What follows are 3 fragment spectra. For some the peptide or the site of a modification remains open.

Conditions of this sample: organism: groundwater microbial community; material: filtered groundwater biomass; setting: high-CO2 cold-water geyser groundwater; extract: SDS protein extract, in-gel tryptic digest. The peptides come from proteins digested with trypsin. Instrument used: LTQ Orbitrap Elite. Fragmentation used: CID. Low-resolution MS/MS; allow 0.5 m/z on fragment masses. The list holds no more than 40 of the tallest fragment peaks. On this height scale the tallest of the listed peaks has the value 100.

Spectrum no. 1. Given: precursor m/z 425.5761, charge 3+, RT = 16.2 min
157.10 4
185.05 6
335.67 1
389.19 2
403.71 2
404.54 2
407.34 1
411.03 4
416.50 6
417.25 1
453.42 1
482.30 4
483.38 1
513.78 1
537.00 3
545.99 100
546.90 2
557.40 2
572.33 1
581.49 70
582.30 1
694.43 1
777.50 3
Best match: IAGQKPVVTM(+15.99)SK
Conf.: probable
Modifications: oxidation on M10
Error: +0.0 ppm
Interpreted peaks: a2 at 157.10 | b2 at 185.05 | y7(2+) at 389.19 | y4 at 482.30 | y4+i at 483.38 | y10-H2O(2+) at 537.00 | y10(2+) at 545.99 | y11(2+) or y5 at 581.49 | b7 at 694.43 | y7 at 777.50

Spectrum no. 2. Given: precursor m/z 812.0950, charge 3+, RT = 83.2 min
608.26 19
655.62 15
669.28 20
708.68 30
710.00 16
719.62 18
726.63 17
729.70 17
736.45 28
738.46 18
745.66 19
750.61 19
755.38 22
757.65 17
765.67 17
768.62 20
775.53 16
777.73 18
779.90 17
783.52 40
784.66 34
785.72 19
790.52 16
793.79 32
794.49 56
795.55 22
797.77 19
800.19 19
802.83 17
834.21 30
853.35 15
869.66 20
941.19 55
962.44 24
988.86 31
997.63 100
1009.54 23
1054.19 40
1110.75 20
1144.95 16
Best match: DVLLLDVTPLSLGIETM(+15.99)GGVM(+15.99)TK
Conf.: probable
Modifications: oxidation on M17 and oxidation on M21
Error: -4.7 ppm
Interpreted peaks: y6 at 608.26 | y7 at 755.38 | b7 at 768.62 | y15(2+) at 783.52 | y16(2+) at 834.21 | b8 at 869.66 | y18(2+) at 941.19 | y19(2+) at 997.63 | y20(2+) at 1054.19 | y21(2+) at 1110.75 | b22(2+) at 1144.95

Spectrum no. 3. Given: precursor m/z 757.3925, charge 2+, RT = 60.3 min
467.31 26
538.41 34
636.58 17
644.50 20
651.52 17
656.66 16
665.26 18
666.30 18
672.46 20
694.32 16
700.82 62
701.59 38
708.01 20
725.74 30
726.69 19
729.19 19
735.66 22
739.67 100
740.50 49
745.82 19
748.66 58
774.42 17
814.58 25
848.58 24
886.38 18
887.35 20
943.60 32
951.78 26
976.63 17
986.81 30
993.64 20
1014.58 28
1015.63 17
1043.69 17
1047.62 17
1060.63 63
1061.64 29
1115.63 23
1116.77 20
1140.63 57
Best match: LALTTAEYLAYER
Conf.: favoured
Interpreted peaks: y3 at 467.31 | y4 at 538.41 | y5 at 651.52 | y12(2+) at 700.82 | p-H2O(2+) at 748.66 | y6 at 814.58 | y7 at 943.60 | b9 at 976.63 | y8 at 1014.58 | y8+i at 1015.63 | b10 at 1047.62 | y9 at 1115.63 | y9+i at 1116.77